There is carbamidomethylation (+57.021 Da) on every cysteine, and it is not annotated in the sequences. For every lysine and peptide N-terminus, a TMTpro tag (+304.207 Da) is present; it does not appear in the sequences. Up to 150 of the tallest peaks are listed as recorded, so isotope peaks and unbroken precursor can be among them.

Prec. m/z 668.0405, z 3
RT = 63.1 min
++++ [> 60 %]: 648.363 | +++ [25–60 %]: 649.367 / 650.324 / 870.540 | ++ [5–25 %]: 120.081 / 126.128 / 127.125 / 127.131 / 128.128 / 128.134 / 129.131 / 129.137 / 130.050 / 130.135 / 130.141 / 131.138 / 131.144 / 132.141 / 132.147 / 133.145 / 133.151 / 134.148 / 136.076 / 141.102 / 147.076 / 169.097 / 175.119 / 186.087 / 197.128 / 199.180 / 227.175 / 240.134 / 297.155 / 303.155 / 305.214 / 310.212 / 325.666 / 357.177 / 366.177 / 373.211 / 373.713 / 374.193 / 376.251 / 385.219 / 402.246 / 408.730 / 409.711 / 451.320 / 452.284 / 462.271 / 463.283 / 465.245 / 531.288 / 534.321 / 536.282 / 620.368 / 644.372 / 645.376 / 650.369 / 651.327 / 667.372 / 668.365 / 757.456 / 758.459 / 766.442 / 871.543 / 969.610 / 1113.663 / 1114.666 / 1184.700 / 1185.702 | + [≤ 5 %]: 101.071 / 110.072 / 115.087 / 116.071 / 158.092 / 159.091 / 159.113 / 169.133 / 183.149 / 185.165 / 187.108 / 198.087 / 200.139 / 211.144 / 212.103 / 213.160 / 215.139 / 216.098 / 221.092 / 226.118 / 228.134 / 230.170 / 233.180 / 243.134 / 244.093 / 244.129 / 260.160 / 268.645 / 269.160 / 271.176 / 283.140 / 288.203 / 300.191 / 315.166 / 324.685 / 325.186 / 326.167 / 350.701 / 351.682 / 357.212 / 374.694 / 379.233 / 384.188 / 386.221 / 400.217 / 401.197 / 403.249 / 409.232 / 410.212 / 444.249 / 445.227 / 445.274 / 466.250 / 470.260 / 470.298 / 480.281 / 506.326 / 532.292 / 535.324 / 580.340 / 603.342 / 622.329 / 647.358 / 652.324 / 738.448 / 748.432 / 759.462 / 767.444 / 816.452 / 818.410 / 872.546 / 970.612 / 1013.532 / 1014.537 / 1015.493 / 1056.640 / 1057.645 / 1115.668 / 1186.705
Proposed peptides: {"CANPAAGSVILLENLR": "99%"}
Modified residues: only the fixed ones
Molecular formula: C80[13C]7H149N23[15N]2O26S
Theoretical neutral mass: 2001.1002 Da
Explained intensity: 53%
Protein's organism: Homo sapiens
Observed mass: 2001.100 Da
Cleavage: one end was not made by the enzyme
Assignments: 126.128 [reporter], 127.125 [reporter], 127.131 [reporter], 128.128 [reporter], 128.134 [reporter], 129.131 [reporter], 129.137 [reporter], 130.135 [reporter], 130.141 [reporter], 131.138 [reporter], 131.144 [reporter], 132.141 [reporter], 132.147 [reporter], 133.145 [reporter], 133.151 [reporter], 134.148 [reporter], 158.092 [y1-NH3], 175.119 [y1], 198.087 [int. AGS-H2O], 216.098 [int. AGS], 226.118 [int. GSV-H2O], 240.134 [int. PAA], 244.129 [int. GSV], 271.176 [y2-NH3], 283.140 [int. ANP], 288.203 [y2], 297.155 [int. PAAG], 300.191 [int. SVI], 305.214 [intact tag], 315.166 [int. AGSV], 357.177 [int. LEN], 357.212 [int. GSVI], 379.233 [y6++], 384.188 [int. PAAGS], 385.219 [y3-NH3], 386.221 [y3-NH3 M+1], 402.246 [y3], 403.249 [y3 M+1], 465.245 [b1], 466.250 [b1 M+1], 470.260 [int. LLEN], 531.288 [y4], 532.292 [y4 M+1], 536.282 [b2], 622.329 [a3], 644.372 [y5], 645.376 [y5 M+1], 650.324 [b3], 651.327 [b3 M+1], 652.324 [b3 M+2], 757.456 [y6], 758.459 [y6 M+1], 759.462 [y6 M+2], 818.410 [b5], 870.540 [y7], 871.543 [y7 M+1], 872.546 [y7 M+2], 969.610 [y8], 970.612 [y8 M+1], 1015.493 [b8-H2O], 1056.640 [y9], 1057.645 [y9 M+1], 1113.663 [y10], 1114.666 [y10 M+1], 1115.668 [y10 M+2], 1184.700 [y11], 1185.702 [y11 M+1], 1186.705 [y11 M+2]

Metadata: Sample species: Homo sapiens. Proteins were cut into peptides with trypsin. Acquisition: HCD on Q Exactive.